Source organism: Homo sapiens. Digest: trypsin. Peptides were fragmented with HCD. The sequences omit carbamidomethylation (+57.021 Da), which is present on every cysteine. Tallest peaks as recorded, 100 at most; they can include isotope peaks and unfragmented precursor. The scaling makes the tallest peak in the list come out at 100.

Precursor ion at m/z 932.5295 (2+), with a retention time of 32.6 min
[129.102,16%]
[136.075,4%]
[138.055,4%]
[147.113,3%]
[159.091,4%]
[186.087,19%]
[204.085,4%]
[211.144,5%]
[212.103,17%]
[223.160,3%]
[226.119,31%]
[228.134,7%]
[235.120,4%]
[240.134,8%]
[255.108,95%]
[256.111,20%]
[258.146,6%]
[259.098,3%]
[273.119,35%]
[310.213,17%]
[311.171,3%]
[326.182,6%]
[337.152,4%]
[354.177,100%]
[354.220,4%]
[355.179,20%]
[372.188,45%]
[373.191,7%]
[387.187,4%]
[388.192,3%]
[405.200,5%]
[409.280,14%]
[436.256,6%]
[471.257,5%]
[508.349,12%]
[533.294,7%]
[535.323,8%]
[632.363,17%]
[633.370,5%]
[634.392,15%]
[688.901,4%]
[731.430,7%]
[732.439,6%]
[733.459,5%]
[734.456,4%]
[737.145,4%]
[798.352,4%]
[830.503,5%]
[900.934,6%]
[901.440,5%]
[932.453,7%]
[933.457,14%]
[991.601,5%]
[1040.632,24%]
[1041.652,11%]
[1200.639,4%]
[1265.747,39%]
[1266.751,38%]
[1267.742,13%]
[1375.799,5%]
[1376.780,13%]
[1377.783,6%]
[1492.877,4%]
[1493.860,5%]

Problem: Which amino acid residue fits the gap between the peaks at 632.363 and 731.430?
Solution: The match is valine (V): gap 99.067, residue mass 99.068.

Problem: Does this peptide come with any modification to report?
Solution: Yes, it is modified: carbamylation on the N-terminus.

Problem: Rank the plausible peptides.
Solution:
* [Carbamyl]-AASVVQPQPLVVVKEEK: 0.99

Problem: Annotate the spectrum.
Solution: {"129.102": "y1-H2O", "147.113": "y1", "186.087": "b2", "211.144": "PL internal", "226.119": "QP internal", "228.134": "VQ internal", "255.108": "b3-H2O", "256.111": "b3-H2O isotope", "258.146": "y2-H2O", "273.119": "b3", "310.213": "PLV internal", "354.177": "b4-H2O", "355.179": "b4-H2O isotope", "372.188": "b4", "373.191": "b4 isotope", "387.187": "y3-H2O", "405.200": "y3", "409.280": "PLVV internal", "436.256": "PQPL internal", "471.257": "b5", "508.349": "PLVVV internal", "533.294": "y4", "535.323": "PQPLV internal", "632.363": "y5", "633.370": "y5 isotope", "634.392": "PQPLVV internal", "731.430": "y6", "732.439": "y6 isotope", "830.503": "y7", "1040.632": "y9", "1265.747": "y11", "1266.751": "y11 isotope", "1375.799": "y12-H2O", "1376.780": "y12-NH3", "1377.783": "y12-NH3 isotope", "1492.877": "y13"}

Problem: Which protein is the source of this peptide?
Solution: Bromodomain-containing protein 4 (BRD4, O60885), residues 1098 to 1114.